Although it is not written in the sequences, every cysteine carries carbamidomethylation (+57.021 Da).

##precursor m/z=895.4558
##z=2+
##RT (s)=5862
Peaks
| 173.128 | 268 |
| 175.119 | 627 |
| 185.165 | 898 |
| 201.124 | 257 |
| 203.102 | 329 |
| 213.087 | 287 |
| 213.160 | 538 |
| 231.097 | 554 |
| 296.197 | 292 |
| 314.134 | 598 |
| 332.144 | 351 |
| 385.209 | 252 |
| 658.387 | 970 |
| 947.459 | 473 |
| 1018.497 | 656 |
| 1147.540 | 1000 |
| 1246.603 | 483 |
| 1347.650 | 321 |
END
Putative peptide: LVTETVEACEPTSVVR
ID confidence: 0.99
Elemental formula: C75H128N20O28S
Explained intensity: 100%
Bonds covered: 8 of 15
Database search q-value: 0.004
From protein: 3'(2'),5'-bisphosphate nucleotidase 1 (MGAL_10B044150, A0A8B6HIA5)
Organism: Mytilus galloprovincialis
Observed mass: 1788.897 Da
Order not shown by the fragments: L1-V2, T3-E4, C9-E10, P11-V15
Peak annotations: int. VT-CO = 173.128, y1 = 175.119, a2 = 185.165, int. VT = 201.124, int. TE-CO = 203.102, int. TE-H2O = 213.087, b2 = 213.160, int. TE = 231.097, b3-H2O = 296.197, int. TET-H2O = 314.134, int. TET = 332.144, int. PTSV = 385.209, y6 = 658.387, y8 = 947.459, y9 = 1018.497, y10 = 1147.540, y11 = 1246.603, y12 = 1347.650

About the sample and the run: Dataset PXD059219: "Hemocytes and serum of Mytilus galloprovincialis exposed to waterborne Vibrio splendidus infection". Sampled organism(s): Mytilus galloprovincialis. Protein cleavage by trypsin. Spectra from LTQ Orbitrap Elite.